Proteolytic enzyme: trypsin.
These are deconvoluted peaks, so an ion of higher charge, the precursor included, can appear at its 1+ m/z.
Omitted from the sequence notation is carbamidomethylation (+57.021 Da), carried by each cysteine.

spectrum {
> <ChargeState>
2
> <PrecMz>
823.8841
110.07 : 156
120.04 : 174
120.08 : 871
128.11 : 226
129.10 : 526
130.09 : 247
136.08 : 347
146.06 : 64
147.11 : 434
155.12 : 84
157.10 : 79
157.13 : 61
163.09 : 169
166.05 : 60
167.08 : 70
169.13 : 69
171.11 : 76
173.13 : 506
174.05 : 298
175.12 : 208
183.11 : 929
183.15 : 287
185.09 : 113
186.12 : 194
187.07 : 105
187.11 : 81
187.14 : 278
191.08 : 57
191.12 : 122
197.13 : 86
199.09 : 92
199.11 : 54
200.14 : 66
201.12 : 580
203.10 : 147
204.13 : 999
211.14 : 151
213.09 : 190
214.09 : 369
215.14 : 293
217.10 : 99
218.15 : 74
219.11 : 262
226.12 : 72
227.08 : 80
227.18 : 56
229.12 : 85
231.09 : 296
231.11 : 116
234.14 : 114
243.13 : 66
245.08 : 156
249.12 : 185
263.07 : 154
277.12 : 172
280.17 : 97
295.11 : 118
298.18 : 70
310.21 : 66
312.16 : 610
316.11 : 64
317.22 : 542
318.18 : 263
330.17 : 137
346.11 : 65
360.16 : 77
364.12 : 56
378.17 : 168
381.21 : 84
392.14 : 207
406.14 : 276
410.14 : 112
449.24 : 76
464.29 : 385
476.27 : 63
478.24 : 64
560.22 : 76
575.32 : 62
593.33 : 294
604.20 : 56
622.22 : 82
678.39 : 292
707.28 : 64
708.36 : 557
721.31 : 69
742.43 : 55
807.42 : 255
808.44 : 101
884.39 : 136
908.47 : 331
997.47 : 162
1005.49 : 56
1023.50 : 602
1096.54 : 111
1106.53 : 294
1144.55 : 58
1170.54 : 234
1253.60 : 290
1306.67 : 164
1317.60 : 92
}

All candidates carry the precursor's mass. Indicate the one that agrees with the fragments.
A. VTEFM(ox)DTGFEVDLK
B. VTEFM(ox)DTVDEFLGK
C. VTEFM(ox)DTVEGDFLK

Answer: B, VTEFM(ox)DTVDEFLGK.

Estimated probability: 99%
Fragment ions: 120.08 is imm F; 129.10 is y1-H2O+; 130.09 is y1-NH3+; 147.11 is y1+; 171.11 is internal LG; 173.13 is a2+; 183.11 is b2-H2O+; 186.12 is y2-H2O+; 187.11 is y2-NH3+; 201.12 is b2+; 204.13 is y2+; 245.08 is internal DE; 249.12 is internal EF-CO; 263.07 is internal M(ox)D; 277.12 is internal EF; 295.11 is internal FM(ox); 312.16 is b3-H2O+; 317.22 is y3+; 318.18 is internal FLG; 330.17 is b3+; 346.11 is internal M(ox)DT-H2O; 360.16 is internal TEF-H2O; 364.12 is internal M(ox)DT; 378.17 is internal TEF; 392.14 is internal DEF; 410.14 is internal FM(ox)D; 464.29 is y4+; 575.32 is y5-H2O+; 593.33 is y5+; 708.36 is y6+; 807.42 is y7+; 908.47 is y8+; 1005.49 is y9-H2O+; 1023.50 is y9+; 1106.53 is y10-CH4SO+; 1170.54 is y10+; 1253.60 is y11-CH4SO+; 1317.60 is y11+